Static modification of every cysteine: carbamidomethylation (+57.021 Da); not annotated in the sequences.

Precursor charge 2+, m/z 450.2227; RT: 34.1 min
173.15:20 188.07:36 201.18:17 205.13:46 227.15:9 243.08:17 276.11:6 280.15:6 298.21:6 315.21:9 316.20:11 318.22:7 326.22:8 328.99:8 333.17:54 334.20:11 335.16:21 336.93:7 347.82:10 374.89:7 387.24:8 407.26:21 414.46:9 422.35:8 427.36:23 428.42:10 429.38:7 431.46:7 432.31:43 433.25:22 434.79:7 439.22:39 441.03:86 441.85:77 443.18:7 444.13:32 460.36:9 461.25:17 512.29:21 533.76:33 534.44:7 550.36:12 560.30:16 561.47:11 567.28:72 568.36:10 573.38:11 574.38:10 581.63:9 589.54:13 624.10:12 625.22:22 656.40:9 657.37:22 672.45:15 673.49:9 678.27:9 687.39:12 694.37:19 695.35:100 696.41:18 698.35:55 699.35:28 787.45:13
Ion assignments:
y1 +W 205.13
y2 +Q 333.17
y3 +Q 461.25
y4 +V 560.30
y5 +P 657.37
b2 +NQ 243.08
b4 +PV 439.22
b5 +Q 567.28
b6 +Q 695.35
y3-H2O 443.18
precursor-H2O++ 441.03
b5 isotope 568.36
b6 isotope 696.41
ID: NQPVQQW
Probability correct: 99%
Modifications: none
Matched intensity: 38%
Backbone bonds with an ion: 5 of 6

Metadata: In terms of species, the sample is from Homo sapiens. Digested with chymotrypsin. Fragmentation technique: CID. Fragment tolerance: 0.5 m/z.